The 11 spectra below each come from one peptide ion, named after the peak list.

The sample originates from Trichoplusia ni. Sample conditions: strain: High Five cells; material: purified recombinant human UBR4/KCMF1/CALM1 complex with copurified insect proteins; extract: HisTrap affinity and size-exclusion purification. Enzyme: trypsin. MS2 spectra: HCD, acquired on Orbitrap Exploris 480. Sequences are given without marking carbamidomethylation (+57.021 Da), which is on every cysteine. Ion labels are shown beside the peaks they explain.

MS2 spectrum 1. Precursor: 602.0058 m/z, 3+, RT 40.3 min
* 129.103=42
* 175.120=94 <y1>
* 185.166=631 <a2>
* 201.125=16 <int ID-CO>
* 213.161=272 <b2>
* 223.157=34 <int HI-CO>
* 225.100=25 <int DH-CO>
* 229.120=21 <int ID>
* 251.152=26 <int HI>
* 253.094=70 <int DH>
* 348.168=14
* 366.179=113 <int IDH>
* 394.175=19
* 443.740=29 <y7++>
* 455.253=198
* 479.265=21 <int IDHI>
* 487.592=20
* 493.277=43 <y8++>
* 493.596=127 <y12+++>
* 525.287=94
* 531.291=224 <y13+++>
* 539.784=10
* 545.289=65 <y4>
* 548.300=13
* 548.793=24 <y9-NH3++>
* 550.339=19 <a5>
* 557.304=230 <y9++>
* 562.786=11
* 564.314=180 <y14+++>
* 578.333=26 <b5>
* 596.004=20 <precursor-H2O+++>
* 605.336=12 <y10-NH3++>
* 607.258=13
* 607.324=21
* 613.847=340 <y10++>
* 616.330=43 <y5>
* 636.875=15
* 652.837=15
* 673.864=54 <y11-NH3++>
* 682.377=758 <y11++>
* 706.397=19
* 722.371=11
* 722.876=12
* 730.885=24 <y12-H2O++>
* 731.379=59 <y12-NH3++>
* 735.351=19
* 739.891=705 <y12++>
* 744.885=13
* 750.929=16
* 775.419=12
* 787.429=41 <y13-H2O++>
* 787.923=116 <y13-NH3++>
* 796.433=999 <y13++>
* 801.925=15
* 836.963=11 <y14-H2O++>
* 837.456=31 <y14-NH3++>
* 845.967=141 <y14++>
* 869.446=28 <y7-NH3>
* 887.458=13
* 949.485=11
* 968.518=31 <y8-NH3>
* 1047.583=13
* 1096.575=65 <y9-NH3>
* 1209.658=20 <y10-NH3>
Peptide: LVIDHIQVNRAPCLR
Confidence: 0.99
Calculated mass: 1802.9938 Da; Precursor error: +1.0 ppm; Source protein: Large ribosomal subunit protein uL22 (LOC113503318, A0A7E5WJV7); Observed mass: 1802.996 Da; Residues whose order the peaks leave open: N9-R10, P12-L14

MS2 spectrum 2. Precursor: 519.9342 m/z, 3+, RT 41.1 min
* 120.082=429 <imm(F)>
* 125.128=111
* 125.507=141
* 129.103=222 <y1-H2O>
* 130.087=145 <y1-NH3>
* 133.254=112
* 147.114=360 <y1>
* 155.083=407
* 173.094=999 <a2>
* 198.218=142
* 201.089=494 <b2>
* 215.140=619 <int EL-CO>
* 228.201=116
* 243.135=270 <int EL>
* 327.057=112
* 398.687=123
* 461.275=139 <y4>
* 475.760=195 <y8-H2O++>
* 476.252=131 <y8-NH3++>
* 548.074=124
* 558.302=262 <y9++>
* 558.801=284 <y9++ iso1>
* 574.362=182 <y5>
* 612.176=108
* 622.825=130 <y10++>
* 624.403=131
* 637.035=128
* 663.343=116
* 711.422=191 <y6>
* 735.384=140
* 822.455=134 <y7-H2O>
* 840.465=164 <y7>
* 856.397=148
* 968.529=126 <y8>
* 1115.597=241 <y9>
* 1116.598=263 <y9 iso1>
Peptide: AELEFQEHLNSLK
Confidence: 0.99
Calculated mass: 1556.7835 Da; Precursor error: -1.7 ppm; Source protein: non-specific serine/threonine protein kinase (LOC113492874, A0A7E5VDN2); Observed mass: 1556.781 Da; Residues whose order the peaks leave open: A1-E2, N10-L12

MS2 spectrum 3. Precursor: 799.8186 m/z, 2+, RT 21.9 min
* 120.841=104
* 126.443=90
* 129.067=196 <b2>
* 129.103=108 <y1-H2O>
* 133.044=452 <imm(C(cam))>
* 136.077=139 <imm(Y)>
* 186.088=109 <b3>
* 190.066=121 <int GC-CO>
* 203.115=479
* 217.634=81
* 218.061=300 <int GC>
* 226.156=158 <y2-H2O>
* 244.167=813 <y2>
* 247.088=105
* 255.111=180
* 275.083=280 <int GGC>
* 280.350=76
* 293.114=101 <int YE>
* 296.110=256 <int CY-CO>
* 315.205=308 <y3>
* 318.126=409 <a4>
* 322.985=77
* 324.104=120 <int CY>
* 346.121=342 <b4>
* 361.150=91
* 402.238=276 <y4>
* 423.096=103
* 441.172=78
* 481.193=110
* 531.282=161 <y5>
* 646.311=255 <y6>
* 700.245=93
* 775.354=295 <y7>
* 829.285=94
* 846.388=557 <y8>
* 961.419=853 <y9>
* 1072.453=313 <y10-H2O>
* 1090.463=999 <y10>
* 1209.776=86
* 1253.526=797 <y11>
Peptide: AGGCYEDAEDESAPK
Confidence: 0.99
Calculated mass: 1597.6202 Da; Precursor error: +1.5 ppm; Source protein: PHD finger protein 12 (LOC113503121, A0A7E5WKU5); Observed mass: 1597.623 Da; Residues whose order the peaks leave open: A1-G2, P14-K15

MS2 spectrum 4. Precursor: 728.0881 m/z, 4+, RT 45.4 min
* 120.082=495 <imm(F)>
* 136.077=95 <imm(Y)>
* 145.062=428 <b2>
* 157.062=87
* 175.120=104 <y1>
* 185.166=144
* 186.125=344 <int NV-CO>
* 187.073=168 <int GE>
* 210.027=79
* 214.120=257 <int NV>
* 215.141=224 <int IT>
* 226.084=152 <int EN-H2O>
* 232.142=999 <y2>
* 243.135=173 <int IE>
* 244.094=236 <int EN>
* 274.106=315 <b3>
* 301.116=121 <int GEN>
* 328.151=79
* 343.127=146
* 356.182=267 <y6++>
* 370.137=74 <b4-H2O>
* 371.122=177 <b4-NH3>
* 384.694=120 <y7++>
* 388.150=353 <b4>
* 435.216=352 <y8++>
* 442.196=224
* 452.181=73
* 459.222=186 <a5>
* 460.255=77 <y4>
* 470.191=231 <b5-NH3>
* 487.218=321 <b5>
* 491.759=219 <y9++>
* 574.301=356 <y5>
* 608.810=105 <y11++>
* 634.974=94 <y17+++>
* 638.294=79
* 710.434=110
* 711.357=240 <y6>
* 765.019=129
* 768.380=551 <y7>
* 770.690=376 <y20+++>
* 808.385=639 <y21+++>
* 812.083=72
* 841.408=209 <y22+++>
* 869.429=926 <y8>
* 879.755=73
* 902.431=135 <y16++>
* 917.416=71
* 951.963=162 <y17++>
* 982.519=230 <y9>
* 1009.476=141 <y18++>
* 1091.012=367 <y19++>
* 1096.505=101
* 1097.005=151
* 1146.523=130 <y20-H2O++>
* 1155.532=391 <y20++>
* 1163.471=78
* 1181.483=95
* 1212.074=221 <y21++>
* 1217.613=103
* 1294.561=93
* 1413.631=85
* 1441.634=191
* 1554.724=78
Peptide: SGENVIEYDVSRNDDSFITGHNIDGR
Confidence: 0.99
Calculated mass: 2908.3224 Da; Precursor error: +0.3 ppm; Source protein: Fatty acid synthase (LOC113498344, A0A7E5W0P0); Observed mass: 2908.323 Da; Residues whose order the peaks leave open: S1-G2, S11-D15, S16-F17, I23-D24

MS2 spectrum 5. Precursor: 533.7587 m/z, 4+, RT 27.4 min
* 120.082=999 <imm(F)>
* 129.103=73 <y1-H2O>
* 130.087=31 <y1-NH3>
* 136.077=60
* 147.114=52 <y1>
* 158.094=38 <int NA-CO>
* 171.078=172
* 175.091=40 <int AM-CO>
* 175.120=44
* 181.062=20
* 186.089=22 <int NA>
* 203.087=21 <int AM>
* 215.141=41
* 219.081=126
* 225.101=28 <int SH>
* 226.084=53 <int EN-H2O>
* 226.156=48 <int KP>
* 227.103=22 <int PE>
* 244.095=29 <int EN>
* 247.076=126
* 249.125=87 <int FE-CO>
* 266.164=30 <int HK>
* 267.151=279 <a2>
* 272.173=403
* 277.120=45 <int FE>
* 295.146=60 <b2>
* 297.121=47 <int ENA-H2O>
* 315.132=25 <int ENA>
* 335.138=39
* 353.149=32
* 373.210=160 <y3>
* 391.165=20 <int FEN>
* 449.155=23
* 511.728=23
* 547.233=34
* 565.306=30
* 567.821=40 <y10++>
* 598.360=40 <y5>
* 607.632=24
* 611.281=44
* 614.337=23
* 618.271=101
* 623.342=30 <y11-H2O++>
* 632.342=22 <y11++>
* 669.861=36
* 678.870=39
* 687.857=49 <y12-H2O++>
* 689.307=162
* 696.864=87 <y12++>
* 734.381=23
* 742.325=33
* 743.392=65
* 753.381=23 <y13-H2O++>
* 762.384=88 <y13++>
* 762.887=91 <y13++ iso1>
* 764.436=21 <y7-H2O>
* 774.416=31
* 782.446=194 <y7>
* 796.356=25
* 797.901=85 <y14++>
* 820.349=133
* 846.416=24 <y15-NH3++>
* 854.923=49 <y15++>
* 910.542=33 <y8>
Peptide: FFENAMEESHKPSPKPEK
Confidence: 0.99
Calculated mass: 2131.0044 Da; Precursor error: +0.6 ppm; Source protein: Protein lap4 isoform X1 (LOC113496801, A0A7E5VUW9); Observed mass: 2131.006 Da; Residues whose order the peaks leave open: S9-H10, P12-S13, P14-K15, P16-E17

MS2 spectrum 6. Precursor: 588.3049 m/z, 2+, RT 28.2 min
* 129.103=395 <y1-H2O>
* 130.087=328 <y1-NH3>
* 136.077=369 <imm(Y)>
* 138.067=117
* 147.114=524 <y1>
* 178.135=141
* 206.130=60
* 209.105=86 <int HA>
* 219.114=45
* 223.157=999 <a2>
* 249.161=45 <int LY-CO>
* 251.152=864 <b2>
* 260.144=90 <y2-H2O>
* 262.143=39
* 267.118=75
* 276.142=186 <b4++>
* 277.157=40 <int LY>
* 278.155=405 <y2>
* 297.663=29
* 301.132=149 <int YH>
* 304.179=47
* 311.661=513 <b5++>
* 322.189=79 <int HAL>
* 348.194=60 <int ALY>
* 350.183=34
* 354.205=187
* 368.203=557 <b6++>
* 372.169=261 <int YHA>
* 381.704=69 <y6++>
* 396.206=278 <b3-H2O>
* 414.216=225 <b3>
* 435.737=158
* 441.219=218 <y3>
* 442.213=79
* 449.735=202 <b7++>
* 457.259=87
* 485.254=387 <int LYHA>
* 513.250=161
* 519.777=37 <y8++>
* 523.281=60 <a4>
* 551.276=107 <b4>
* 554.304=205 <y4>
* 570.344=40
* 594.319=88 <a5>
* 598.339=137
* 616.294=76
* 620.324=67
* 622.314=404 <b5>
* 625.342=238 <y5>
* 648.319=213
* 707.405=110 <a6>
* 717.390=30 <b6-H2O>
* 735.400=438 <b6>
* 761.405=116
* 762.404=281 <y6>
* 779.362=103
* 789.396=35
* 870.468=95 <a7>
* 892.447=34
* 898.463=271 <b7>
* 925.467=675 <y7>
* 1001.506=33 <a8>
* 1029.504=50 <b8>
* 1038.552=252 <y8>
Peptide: HLYHALYMK
Confidence: 0.99
Calculated mass: 1174.5957 Da; Precursor error: -0.4 ppm; Source protein: Ribosomal protein L19 (LOC113496638, A0A7E5VTX2); Observed mass: 1174.595 Da; Residues whose order the peaks leave open: none

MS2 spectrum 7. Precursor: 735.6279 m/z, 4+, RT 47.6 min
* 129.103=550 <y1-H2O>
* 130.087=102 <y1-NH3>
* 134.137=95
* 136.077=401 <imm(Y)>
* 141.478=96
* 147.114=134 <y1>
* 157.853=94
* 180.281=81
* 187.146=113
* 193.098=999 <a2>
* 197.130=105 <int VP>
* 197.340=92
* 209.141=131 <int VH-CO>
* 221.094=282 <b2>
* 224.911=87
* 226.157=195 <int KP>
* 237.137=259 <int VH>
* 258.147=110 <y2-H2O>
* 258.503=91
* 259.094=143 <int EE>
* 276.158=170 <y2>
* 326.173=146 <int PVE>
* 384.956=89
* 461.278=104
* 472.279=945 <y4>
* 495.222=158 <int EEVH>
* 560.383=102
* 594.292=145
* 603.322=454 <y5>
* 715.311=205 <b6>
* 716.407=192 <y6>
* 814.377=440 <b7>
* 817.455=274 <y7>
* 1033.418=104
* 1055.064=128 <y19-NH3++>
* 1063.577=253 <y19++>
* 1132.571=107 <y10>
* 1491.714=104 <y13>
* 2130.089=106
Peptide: GYEEVHVPALKPKPFDEGETLMPVEK
Confidence: 0.90
Calculated mass: 2938.4786 Da; Precursor error: +1.3 ppm; Source protein: U5 small nuclear ribonucleoprotein 200 kDa helicase (LOC113505650, A0A7E5WTU0); Observed mass: 2938.482 Da; Residues whose order the peaks leave open: G1-Y2, E3-H6, P8-K13, P14-D16, E17-E19, P23-V24

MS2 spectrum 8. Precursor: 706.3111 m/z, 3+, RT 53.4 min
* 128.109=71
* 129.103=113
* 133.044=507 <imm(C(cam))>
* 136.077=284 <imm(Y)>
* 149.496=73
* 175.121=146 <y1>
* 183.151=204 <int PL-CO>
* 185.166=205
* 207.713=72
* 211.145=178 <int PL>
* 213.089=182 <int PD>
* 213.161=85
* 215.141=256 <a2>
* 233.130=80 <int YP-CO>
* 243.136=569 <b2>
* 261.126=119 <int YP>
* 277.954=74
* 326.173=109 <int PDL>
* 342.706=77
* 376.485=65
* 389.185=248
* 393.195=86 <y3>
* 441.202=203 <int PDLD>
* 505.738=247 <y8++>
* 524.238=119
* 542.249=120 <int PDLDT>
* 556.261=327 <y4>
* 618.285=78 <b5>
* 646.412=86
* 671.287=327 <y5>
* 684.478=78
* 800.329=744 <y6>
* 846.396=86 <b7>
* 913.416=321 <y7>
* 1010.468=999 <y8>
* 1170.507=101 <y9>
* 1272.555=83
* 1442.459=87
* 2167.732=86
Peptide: LEYPDLDTCPLEDYSMR
Confidence: 0.99
Calculated mass: 2115.9129 Da; Precursor error: -0.7 ppm; Source protein: (E3-independent) E2 ubiquitin-conjugating enzyme (LOC113508721, A0A7E5X590); Observed mass: 2115.911 Da; Residues whose order the peaks leave open: L1-E2, Y3-D5, L6-D7, S15-M16

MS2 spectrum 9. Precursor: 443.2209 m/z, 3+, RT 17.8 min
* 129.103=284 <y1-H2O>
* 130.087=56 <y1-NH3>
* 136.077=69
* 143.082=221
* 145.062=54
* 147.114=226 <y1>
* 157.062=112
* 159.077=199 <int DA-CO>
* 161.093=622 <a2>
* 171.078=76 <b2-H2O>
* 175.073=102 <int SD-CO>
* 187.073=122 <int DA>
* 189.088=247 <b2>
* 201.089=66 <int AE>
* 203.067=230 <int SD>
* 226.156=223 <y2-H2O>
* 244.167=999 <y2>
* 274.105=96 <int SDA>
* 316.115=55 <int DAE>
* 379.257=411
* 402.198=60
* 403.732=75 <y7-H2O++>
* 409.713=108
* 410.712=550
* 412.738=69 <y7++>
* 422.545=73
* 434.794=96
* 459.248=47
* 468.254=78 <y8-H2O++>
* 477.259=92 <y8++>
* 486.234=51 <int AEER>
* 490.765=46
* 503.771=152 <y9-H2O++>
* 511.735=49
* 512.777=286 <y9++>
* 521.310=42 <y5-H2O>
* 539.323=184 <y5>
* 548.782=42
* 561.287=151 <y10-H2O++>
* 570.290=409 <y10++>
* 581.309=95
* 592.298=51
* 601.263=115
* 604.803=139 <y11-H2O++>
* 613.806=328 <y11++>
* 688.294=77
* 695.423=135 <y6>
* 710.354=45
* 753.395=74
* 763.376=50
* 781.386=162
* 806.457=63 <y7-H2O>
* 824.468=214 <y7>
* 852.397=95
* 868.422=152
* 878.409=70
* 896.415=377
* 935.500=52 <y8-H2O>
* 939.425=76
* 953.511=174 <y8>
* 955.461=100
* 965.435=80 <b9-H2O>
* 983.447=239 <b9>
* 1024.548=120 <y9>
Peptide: TSDAEERPPTPK
Confidence: 0.99
Calculated mass: 1326.6416 Da; Precursor error: -0.5 ppm; Source protein: Zinc finger protein 608-like isoform X1 (LOC113505134, A0A7E5WT87); Observed mass: 1326.641 Da; Residues whose order the peaks leave open: none

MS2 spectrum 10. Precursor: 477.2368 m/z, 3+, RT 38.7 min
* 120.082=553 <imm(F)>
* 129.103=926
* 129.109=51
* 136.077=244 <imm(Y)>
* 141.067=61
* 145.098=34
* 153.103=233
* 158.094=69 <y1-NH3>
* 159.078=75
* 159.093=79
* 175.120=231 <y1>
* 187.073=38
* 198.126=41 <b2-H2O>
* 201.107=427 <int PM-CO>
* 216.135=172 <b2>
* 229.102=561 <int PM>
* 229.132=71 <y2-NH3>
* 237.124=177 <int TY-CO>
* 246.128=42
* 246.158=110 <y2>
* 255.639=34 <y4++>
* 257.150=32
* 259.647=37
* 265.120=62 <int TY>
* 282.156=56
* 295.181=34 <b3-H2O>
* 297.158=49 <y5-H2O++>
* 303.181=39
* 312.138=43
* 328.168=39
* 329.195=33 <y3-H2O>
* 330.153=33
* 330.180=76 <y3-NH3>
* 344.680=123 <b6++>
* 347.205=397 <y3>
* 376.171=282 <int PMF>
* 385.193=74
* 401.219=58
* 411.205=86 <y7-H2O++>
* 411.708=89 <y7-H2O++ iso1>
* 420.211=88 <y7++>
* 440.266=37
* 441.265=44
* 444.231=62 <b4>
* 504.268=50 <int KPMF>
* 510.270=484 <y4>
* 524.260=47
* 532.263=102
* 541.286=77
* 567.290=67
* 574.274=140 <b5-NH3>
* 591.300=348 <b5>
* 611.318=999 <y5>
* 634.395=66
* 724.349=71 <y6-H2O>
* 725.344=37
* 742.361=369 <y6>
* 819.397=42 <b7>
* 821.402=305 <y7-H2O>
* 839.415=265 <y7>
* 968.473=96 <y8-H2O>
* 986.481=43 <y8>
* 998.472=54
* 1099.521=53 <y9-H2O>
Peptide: SKPMFPMTYTAR
Confidence: 0.95
Calculated mass: 1428.6894 Da; Precursor error: -0.6 ppm; Observed mass: 1428.689 Da; Residues whose order the peaks leave open: S1-K2, P3-M4

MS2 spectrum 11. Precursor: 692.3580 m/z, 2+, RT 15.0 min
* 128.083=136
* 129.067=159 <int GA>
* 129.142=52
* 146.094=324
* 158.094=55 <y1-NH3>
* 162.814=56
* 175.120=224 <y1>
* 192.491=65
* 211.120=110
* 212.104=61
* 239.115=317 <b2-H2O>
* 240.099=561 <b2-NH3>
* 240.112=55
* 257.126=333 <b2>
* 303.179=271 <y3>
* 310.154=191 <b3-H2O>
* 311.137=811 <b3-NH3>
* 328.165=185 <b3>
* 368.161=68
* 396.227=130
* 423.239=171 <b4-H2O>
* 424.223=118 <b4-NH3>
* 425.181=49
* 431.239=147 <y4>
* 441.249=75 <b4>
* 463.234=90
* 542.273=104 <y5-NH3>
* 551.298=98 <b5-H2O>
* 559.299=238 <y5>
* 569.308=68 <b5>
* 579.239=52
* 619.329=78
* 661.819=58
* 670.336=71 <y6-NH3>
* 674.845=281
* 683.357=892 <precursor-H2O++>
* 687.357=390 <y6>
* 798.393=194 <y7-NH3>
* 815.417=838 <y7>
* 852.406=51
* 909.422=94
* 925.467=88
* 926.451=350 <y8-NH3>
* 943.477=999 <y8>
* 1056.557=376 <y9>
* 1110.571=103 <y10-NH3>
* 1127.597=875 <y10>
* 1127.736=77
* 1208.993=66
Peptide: QQALQQQQQGAR
Confidence: 0.99
Calculated mass: 1382.7015 Da; Precursor error: -0.0 ppm; Source protein: Cyclin-T-like (LOC113504303, A0A7E5WQB7); Observed mass: 1382.701 Da; Residues whose order the peaks leave open: G10-A11